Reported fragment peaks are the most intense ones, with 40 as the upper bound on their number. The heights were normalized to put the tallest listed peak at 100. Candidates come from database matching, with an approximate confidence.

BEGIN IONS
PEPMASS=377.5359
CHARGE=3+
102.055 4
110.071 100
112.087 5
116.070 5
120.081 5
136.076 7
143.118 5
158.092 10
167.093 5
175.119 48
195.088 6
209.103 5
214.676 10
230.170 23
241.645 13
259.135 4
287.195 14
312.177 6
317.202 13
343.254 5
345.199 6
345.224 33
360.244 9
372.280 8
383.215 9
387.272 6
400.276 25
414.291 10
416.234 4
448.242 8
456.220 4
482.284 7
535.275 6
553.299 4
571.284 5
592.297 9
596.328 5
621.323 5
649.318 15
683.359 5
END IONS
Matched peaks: 110.07 H immonium, 112.09 R-NH3 immonium, 158.09 y1-NH3, 167.09 internal GH-CO, 175.12 y1, 195.09 internal GH, 230.17 cleaved tag, 241.65 y4 2+, 317.20 b1, 345.22 y3, 448.24 b2, 482.28 y4, 535.28 b3, 592.30 b4, 596.33 y6, 621.32 a5, 649.32 b5, 683.36 y7
Proposed peptide: [+229.1629]-SMSGGHGLR (99%)
Mods: a TMT 6/10/11-plex tag on the N-terminus
Calculated mass: 1129.5865 Da
Precursor mass error: -0.6 ppm
Backbone bonds with an ion: 7 of 8
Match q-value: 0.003
Protein match: Tuberin (TSC2, P49815)
Position in protein: 1130-1138
Stretches of unproven order: G7-L8

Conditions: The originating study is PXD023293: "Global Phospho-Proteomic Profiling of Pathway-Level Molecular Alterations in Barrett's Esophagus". The analysed material came from Homo sapiens. The digesting enzyme was trypsin. MS instrument: Q Exactive HF-X. Multiply charged fragments may be listed at their singly charged m/z, since the data were charge-deconvoluted.